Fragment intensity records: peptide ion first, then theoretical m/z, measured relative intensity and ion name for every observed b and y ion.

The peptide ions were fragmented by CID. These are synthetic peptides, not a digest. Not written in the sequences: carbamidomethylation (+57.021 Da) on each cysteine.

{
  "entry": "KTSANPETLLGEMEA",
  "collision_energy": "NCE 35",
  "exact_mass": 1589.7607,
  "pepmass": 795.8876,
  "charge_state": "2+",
  "productMz": [350.138,388.219,479.181,502.262,536.202,556.801,599.315,621.322,649.286,686.842,728.357,751.364,762.370,829.405,863.418,942.489,992.461,1055.573,1089.513,1112.595,1203.556,1241.637,1361.625,1372.678],
  "abundance": [9,3,2,9,13,1,2,18,23,22,10,100,12,10,5,25,2,48,30,8,4,30,1,12],
  "ann": ["y3","b4","y4","b5","y5","b11++","b6","b12++","y6","b13++","b7","b14++","y7","b8","y8","b9","y9","b10","y10","b11","y11","b12","y13","b13"]
}

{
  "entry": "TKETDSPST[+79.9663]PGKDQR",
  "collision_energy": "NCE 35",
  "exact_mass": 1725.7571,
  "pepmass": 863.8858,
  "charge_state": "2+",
  "productMz": [303.178,359.193,418.204,460.240,562.729,575.267,634.269,655.287,662.299,684.793,700.374,749.315,776.830,846.384,881.388,968.420,1027.398,1065.472,1152.505,1267.531,1309.567,1424.594],
  "abundance": [54,6,3,5,7,44,3,2,17,3,100,20,9,41,3,2,16,3,16,4,9,10],
  "ann": ["y2","b3","y3","b4","b10++","b5","y11++","b12++","b6","y12++","y6","y13++","b14++","b8","y7","y8","b9","y9","y10","y11","b12","b13"]
}

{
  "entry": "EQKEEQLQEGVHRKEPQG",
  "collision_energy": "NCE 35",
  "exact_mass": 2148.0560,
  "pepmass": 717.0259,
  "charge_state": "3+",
  "productMz": [301.151,426.228,504.273,568.794,632.823,644.289,689.365,753.395,817.916,851.448,860.442,882.437,924.964,946.485],
  "abundance": [26,11,41,11,11,4,26,33,67,33,7,100,11,44],
  "ann": ["y3","y7++","y9++","y10++","y11++","b5","y12++","y13++","y14++","y7","b14++","y15++","b15++","y16++"]
}

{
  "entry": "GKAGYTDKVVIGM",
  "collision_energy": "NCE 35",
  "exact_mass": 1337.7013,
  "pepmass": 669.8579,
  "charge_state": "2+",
  "productMz": [207.080,257.161,314.182,320.164,411.211,419.232,460.745,477.246,510.280,513.270,518.301,541.781,566.822,577.300,578.293,595.332,641.347,646.396,693.320,761.423,821.415,862.470,920.484,1019.552,1025.534,1082.555,1132.636,1153.592,1189.658],
  "abundance": [4,3,3,13,2,6,8,16,22,3,7,5,100,5,11,46,79,12,11,9,7,17,17,62,6,11,11,20,6],
  "ann": ["y2","b3","b4","y3","b8++","y4","b9++","b5","b10++","y9++","y5","y10++","b11++","y11++","b6","b12++","y12++","y6","b7","y7","b8","y8","b9","b10","y9","y10","b11","y11","b12"]
}

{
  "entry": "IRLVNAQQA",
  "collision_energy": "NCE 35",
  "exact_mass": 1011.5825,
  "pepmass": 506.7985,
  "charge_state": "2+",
  "productMz": [218.114,270.192,298.698,334.216,346.172,383.277,398.245,417.209,450.257,462.275,482.345,531.252,596.388,630.321,667.425,743.405,795.484],
  "abundance": [13,7,1,1,8,1,13,10,1,100,24,13,15,4,15,9,45],
  "ann": ["y2","b2","b5++","b6++","y3","b3","b7++","y4","y8++","b8++","b4","y5","b5","y6","b6","y7","b7"]
}

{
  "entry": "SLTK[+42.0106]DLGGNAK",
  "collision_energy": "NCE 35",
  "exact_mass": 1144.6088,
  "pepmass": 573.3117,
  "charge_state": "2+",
  "productMz": [201.123,218.150,302.171,332.193,389.214,422.730,446.236,464.740,472.277,473.254,500.259,529.796,559.320,587.304,674.347,700.388,757.409,814.430,844.452,928.473,945.500,999.511],
  "abundance": [5,3,4,2,9,3,23,12,4,100,2,3,11,5,30,7,5,2,17,4,26,7],
  "ann": ["b2","y2","b3","y3","y4","y8++","y5","b9++","b4","y9++","b10++","y10++","y6","b5","y7","b6","b7","b8","y8","b9","y9","b10"]
}

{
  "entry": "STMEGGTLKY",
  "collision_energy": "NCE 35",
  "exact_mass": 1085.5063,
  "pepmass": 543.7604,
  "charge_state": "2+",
  "productMz": [182.081,189.087,310.176,320.127,423.260,449.170,453.223,500.244,506.192,524.308,563.213,581.329,638.351,664.261,767.393,777.345,898.434,905.440],
  "abundance": [34,4,14,2,3,28,49,1,2,1,3,4,18,3,13,37,23,100],
  "ann": ["y1","b2","y2","b3","y3","b4","b9++","y9++","b5","y4","b6","y5","y6","b7","y7","b8","y8","b9"]
}

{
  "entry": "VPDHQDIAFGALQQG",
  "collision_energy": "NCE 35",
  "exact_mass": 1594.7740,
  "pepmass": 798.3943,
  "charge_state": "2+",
  "productMz": [332.156,445.241,449.214,512.248,516.278,540.759,573.299,576.278,577.273,632.820,692.300,696.849,700.334,720.367,748.860,760.878,791.405,805.384,876.421,904.489,1019.516,1023.489,1080.511,1147.574,1151.548,1264.632,1392.691],
  "abundance": [10,10,2,2,4,4,21,14,6,12,12,47,2,45,9,100,4,16,64,4,2,61,12,2,47,52,36],
  "ann": ["y3","y4","b4","b9++","y5","b10++","y6","b11++","b5","b12++","b6","b13++","y13++","y7","y14++","b14++","y8","b7","b8","y9","y10","b9","b10","y11","b11","b12","b13"]
}

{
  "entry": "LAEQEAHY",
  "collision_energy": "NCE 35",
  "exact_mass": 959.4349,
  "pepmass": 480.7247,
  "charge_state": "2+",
  "productMz": [182.081,185.128,314.171,319.140,324.143,388.664,390.177,424.183,442.230,519.220,571.272,642.309,647.278,776.321,779.368,847.358],
  "abundance": [18,39,12,13,1,21,43,7,9,29,7,5,32,100,24,24],
  "ann": ["y1","b2","b3","y2","y5++","y6++","y3","y7++","b4","y4","b5","b6","y5","y6","b7","y7"]
}

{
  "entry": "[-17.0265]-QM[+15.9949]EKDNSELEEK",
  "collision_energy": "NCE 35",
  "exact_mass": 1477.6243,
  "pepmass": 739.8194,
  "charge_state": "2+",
  "productMz": [259.075,276.155,367.682,373.145,388.117,405.198,481.182,482.217,516.212,518.282,537.724,546.264,602.245,610.786,631.239,647.325,666.767,684.303,734.357,745.282,832.314,848.400,961.357,963.427,1074.441,1091.521,1203.483,1220.564,1332.526],
  "abundance": [13,37,3,2,13,16,3,4,6,53,5,54,12,15,40,16,5,2,4,5,6,79,18,100,12,11,35,4,20],
  "ann": ["b2","y2","y6++","b6++","b3","y3","b8++","y8++","b4","y4","b9++","y9++","b10++","y10++","b5","y5","b11++","y11++","y6","b6","b7","y7","b8","y8","b9","y9","b10","y10","b11"]
}

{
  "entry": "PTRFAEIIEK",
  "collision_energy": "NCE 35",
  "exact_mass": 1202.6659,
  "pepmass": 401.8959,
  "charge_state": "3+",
  "productMz": [147.113,276.155,287.161,351.705,389.239,408.224,464.766,502.324,503.290,553.814,702.403,815.441],
  "abundance": [29,29,14,57,43,29,14,43,43,100,43,43],
  "ann": ["y1","y2","b5++","y6++","y3","b7++","b8++","y4","y8++","y9++","y6","b7"]
}

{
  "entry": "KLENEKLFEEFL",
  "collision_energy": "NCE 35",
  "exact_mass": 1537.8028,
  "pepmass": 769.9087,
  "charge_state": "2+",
  "productMz": [242.186,279.170,371.229,371.708,408.213,428.250,485.272,501.785,527.776,537.255,566.306,614.314,630.827,649.319,684.324,704.361,705.861,742.409,855.493,925.503,1002.562,1054.546,1131.604,1168.589,1260.647,1297.631,1410.715],
  "abundance": [2,9,6,3,8,5,2,6,6,5,9,11,28,3,9,100,14,38,12,8,15,3,18,5,14,6,8],
  "ann": ["b2","y2","b3","b6++","y3","b7++","b4","b8++","y8++","y4","b9++","b5","b10++","y10++","y5","b11++","y11++","b6","b7","y7","b8","y8","b9","y9","b10","y10","y11"]
}